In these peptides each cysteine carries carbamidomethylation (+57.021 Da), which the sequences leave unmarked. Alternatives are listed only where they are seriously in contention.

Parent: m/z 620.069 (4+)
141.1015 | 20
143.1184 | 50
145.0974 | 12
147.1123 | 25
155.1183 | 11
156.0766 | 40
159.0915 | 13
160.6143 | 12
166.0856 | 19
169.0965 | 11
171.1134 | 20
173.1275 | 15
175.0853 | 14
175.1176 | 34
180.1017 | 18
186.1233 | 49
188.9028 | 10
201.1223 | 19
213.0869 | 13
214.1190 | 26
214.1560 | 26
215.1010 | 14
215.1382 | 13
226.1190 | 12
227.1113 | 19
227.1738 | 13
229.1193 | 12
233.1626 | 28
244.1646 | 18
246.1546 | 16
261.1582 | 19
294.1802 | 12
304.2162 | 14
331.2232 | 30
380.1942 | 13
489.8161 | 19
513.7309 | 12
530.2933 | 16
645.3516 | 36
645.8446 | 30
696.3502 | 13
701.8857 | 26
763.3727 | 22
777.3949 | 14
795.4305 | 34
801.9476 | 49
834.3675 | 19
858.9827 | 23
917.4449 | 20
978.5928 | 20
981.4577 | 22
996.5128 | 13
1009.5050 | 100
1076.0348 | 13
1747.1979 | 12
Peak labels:
ion	m/z
y1	175.1176
y2	331.2232
y9++	530.2933
y11++	645.3516
y12++	701.8857
y14++	801.9476
y18++	1076.0348
b2	214.1190
b16++	917.4449
y17-H2O++	1009.5050
a2	186.1233
Candidate peptides:
1. NVLDCCISLLTESSLKPTDRR (0.90)
Mods: only the fixed ones; Formula: C102H177N31O36S2; Monoisotopic mass: 2476.2414 Da; Protein's organism: Homo sapiens

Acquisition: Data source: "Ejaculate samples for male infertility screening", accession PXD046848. Organism: Homo sapiens. Conditions of this sample: material: spermatozoa; clinical group: healthy normozoospermic fertile. Proteins were subjected to digestion with trypsin. The instrument used was Q Exactive HF.